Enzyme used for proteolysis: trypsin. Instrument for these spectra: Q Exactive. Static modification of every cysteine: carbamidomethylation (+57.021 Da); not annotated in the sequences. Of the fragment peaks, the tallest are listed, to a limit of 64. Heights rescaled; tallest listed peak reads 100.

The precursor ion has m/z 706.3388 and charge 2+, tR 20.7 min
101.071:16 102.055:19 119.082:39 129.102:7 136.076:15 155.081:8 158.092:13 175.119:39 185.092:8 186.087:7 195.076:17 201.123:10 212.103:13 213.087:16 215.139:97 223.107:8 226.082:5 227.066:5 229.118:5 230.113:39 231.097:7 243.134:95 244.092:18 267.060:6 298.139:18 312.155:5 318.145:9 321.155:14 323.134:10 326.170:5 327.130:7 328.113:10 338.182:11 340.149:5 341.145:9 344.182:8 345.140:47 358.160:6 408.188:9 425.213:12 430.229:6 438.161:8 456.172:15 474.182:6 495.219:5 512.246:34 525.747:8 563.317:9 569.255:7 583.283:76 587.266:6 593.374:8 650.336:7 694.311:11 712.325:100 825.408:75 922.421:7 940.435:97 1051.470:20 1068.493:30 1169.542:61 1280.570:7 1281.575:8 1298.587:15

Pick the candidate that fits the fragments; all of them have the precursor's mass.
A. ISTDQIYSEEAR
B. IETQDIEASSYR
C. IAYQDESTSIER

B. b and y ions with a match: 3 for A, 14 for B and 2 for C.

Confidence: 99%
Assignments: [(101.07, "Imm-Q"), (102.06, "Imm-E"), (136.08, "Imm-Y"), (158.09, "y1-NH3"), (175.12, "y1"), (201.12, "internal DI-CO"), (212.10, "internal TQ-H2O"), (213.09, "internal ET-H2O"), (215.14, "a2"), (229.12, "internal DI"), (230.11, "internal TQ"), (231.10, "internal ET"), (243.13, "b2"), (244.09, "internal QD"), (321.16, "y2-NH3"), (326.17, "b3-H2O"), (327.13, "internal TQD-H2O"), (338.18, "y2"), (340.15, "internal DIE-H2O"), (344.18, "b3"), (345.14, "internal TQD"), (358.16, "internal DIE"), (408.19, "y3-NH3"), (425.21, "y3"), (474.18, "internal ETQD"), (495.22, "y4-NH3"), (512.25, "y4"), (525.75, "y9-H2O++"), (569.26, "b5-H2O"), (583.28, "y5"), (587.27, "b5"), (694.31, "y6-H2O"), (712.33, "y6"), (825.41, "y7"), (922.42, "y8-H2O"), (940.44, "y8"), (1051.47, "y9-NH3"), (1068.49, "y9"), (1169.54, "y10"), (1280.57, "y11-H2O"), (1281.58, "y11-H2O isotope"), (1298.59, "y11")]